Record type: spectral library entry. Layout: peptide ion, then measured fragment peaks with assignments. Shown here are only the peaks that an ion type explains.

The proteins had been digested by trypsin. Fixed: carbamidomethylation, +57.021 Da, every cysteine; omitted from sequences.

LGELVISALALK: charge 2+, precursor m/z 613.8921
84.044 [47] <E-H2O immonium>
84.078 [19] <K-NH3 immonium>
86.096 [88] <L/I immonium>
102.052 [29] <E immonium>
129.101 [22] <y1-H2O>
130.082 [22] <y1-NH3>
147.108 [19] <y1>
171.112 [27] <b2>
260.197 [31] <y2>
272.161 [100] <a3>
300.153 [86] <b3>
343.198 [45] <int(SALA)>
399.223 [15] <int(GELV)>
602.371 [20] <y6>
715.491 [26] <y7>
814.563 [15] <y8>
Reliability: 0.99

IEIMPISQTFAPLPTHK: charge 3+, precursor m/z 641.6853
141.102 [2] <int(AP-CO)>
147.113 [8] <y1>
169.097 [5] <int(AP)>
183.149 [44] <int(PI-CO)>
211.144 [19] <int(PI)>
215.139 [65] <a2>
216.098 [6] <int(SQ)>
217.136 [15] <int(IM-CO)>
221.128 [2] <int(TF-CO)>
231.116 [2] <int(TF-H2O)>
243.134 [100] <b2>
245.131 [7] <int(IM)>
249.123 [2] <int(TF)>
266.161 [7] <y2-H2O>
280.166 [6] <int(PIS-H2O)>
284.171 [14] <y2>
298.175 [10] <int(PIS)>
318.155 [2] <int(PTH-H2O)>
336.167 [2] <int(PTH)>
342.184 [10] <int(IMP)>
356.217 [30] <b3>
385.217 [5] <y3>
426.233 [7] <int(PISQ)>
459.261 [2] <a4>
464.262 [13] <y4-H2O>
482.272 [53] <y4>
487.256 [6] <b4>
527.282 [6] <int(PISQT)>
546.304 [5] <int(PLPTH)>
584.307 [2] <b5>
595.358 [6] <y5>
692.409 [56] <y6>
697.391 [2] <b6>
718.896 [5] <y13++>
763.445 [24] <y7>
910.512 [18] <y8>
995.519 [2] <b9-H2O>
1011.563 [15] <y9>
1122.588 [2] <y10-NH3>
1208.646 [2] <y11-H2O>
1209.641 [4] <y11-NH3>
1226.655 [20] <y11>
1339.734 [2] <y12>
1436.781 [6] <y13>
Reliability: 0.99